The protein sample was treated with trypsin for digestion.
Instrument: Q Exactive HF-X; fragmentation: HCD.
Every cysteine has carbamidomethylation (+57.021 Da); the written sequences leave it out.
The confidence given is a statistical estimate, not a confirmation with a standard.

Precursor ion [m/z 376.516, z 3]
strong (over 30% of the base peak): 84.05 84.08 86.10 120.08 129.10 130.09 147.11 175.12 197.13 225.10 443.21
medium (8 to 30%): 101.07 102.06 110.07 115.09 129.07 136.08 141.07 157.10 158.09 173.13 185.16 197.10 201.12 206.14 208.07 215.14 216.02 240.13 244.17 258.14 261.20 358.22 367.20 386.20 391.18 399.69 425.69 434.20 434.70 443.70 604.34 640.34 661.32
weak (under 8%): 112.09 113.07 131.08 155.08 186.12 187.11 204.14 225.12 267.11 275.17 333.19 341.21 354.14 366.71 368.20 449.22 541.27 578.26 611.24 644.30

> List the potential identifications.
ELSHEEQQK [99%]

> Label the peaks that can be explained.
Imm-E-18 84.05; Imm-K-17 84.08; Imm-L/I 86.10; Imm-Q 101.07; a1 102.06; Imm-H 110.07; y1-18 129.10; y1-17 130.09; y1 147.11; a2 215.14; b2-18 225.12; y2-17 258.14; y2 275.17; internal SHE 354.14; y3-17 386.20; y6-17^2 391.18; y6^2 399.69; y7-18^2 434.20; y7-17^2 434.70; y7^2 443.21; b4-18 449.22; b5-18 578.26; y5 661.32

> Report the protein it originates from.
RNA-binding protein, putative (Esi_0208_0011, D7FQT7), residues 48 to 56.

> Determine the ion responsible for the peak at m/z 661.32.
The ion observed at m/z 661.32 is y5. It represents the last 5 residues (EEQQK), charge 1+.